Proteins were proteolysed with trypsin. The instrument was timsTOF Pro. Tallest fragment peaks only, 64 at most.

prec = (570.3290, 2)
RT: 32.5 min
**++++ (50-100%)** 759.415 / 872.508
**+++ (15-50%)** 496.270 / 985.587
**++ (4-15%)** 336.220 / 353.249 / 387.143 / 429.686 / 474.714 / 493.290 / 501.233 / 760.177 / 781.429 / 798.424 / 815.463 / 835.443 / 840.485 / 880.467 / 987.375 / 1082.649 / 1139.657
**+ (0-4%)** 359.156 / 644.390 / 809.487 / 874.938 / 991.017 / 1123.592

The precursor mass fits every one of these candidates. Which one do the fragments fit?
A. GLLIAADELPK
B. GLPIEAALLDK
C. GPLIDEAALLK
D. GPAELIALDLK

The answer is C. Count of matched b and y ions: 1 for A, 3 for B, 5 for C and 3 for D.

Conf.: almost certain, 99%
Matched peaks:
493.290	y9++
496.270	b5+
644.390	y6+
759.415	y7+
880.467	b9+
985.587	y9+
1139.657	parent+